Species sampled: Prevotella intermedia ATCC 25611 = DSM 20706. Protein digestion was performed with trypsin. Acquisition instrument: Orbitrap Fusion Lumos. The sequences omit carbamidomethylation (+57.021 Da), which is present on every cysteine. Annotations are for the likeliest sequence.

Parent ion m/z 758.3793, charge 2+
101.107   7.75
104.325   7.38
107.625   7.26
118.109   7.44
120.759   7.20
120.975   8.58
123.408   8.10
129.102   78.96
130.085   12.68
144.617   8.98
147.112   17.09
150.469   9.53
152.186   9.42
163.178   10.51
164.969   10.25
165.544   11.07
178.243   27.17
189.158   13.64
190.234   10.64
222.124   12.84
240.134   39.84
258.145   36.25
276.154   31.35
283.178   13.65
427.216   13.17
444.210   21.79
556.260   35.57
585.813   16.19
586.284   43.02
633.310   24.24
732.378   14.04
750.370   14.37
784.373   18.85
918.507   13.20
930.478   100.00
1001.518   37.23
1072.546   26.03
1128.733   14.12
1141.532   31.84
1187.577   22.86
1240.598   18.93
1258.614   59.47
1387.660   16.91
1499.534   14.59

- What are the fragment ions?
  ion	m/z
y1	147.112
y2	276.154
y5	633.310
y6	732.378
y8	930.478
y9	1001.518
y10	1072.546
y11	1187.577
y12	1258.614
y13	1387.660
b2	258.145
b4	444.210
b6	586.284
b8	784.373
b11	1141.532
b12	1240.598
y1-H2O	129.102
y1-NH3	130.085
b2-H2O	240.134
a1	101.107
internal-PTVE	427.216
internal-PTVEE	556.260

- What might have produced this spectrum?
  1. KEADAAPTVEEVEK (high)

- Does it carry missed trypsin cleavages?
  The count is 1, after K1.